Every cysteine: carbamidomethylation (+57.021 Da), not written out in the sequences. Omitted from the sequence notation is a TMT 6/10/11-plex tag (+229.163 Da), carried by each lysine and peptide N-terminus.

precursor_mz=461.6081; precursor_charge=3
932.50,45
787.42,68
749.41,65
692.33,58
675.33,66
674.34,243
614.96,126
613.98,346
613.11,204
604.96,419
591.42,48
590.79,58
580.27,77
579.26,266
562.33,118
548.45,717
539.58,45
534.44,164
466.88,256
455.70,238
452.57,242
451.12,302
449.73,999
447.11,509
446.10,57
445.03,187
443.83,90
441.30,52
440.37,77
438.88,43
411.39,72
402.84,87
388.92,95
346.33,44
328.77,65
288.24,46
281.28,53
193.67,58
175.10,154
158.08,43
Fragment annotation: 175.10 -> y1; 288.24 -> y2; 451.12 -> y3; 579.26 -> y4; 692.33 -> y5; 749.41 -> y6; 193.67 -> b1²⁺; 346.33 -> b4²⁺; 402.84 -> b5²⁺; 932.50 -> b6; 466.88 -> b6²⁺; 548.45 -> b7²⁺; 604.96 -> b8²⁺; 158.08 -> y1-NH3; 562.33 -> y4-NH3; 787.42 -> b5-NH3; 455.70 -> parent-H2O³⁺; 580.27 -> y4 13C
Interpretation: RFTGLQYLR
Estimated confidence: very strong
Formula: C61[13C]4H104N17[15N]O15 | Monoisotopic mass: 1381.8033 Da | Precursor error: -0.6 ppm | Backbone bonds with an ion: 7 of 8 | From protein: Lumican (Lum, P51885) | Protein positions: 227-235 | Organism: Mus musculus | Observed mass: 1381.802 Da

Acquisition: Material from Mus musculus was analysed. Digestion of the proteins employed trypsin. The instrument in this experiment was Orbitrap Fusion Lumos; ions were fragmented by CID. Fragment tolerance: 0.5 m/z.